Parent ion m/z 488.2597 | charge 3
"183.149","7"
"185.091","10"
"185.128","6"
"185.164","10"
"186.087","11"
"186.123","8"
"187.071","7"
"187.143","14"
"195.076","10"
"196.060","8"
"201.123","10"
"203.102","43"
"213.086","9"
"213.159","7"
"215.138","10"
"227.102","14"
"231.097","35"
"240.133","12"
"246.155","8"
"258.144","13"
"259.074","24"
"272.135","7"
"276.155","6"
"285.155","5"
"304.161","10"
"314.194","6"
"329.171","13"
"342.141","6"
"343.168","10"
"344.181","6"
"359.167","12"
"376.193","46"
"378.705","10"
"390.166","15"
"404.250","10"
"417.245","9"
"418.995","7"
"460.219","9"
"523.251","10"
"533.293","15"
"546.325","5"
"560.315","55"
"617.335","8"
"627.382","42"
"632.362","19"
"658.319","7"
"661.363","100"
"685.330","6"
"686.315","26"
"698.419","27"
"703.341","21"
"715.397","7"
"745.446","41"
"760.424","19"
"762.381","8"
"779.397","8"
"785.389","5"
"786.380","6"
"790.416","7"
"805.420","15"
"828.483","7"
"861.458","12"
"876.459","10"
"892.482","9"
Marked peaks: 376.193 (y3+ +SNR); 560.315 (y5+ +AI); 661.363 (y6+ +T); 760.424 (y7+ +V); 186.087 (b2+ +QG); 703.341 (b6+); 272.135 (y2-NH3+); 359.167 (y3-NH3+); 523.251 (b5-NH3+); 685.330 (b6-H2O+); 686.315 (b6-NH3+); 343.168 (b6-H2O++); 785.389 (b7-NH3+); 390.166 (int. PEY)
Best hit: QGKPEYVTAISNR - highly likely
PTMs: none; Monoisotopic mass: 1461.7576 Da; Mass error: -0.2 ppm; Bond coverage: 5 of 12; Protein: SsrA-binding protein (smpB, Q8KEW8); Protein positions: 5-17; Species: Chlorobaculum tepidum; Precursor neutral mass: 1461.757 Da

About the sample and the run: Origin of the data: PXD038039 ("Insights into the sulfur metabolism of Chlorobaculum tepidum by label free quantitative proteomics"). Sample organism: Chlorobaculum tepidum TLS. Sample details: material: whole cell lysate; time: 20 hours post incubation. Digestion protease: trypsin. Fragmented by HCD.